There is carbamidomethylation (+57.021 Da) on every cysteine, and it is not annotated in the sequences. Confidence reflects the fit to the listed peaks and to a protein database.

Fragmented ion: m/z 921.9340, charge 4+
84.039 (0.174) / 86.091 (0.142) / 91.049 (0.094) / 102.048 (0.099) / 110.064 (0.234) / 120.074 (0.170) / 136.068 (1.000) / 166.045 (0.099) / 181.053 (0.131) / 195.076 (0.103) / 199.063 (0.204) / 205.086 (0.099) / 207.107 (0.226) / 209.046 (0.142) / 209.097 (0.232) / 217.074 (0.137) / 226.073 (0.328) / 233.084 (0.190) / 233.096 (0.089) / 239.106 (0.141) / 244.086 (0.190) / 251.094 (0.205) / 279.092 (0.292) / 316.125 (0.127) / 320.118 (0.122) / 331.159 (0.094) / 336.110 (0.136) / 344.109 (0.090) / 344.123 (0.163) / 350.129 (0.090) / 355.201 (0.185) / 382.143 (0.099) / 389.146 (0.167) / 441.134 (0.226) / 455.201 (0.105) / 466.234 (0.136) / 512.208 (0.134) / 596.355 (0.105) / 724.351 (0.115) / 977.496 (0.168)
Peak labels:
596.355 → y5
977.496 → y8
466.234 → y4-NH3
389.146 → b3-H2O
Likeliest peptide: ENYDAYDGFVITHGTDTMAYTSAALSYMLQHAK (0.60)

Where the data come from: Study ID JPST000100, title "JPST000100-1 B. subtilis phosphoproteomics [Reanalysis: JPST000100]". Organism(s): Bacillus subtilis. Recorded for this sample: extract: phosphopeptide enrichment. The digestion used trypsin. The instrument in this experiment was TripleTOF 5600.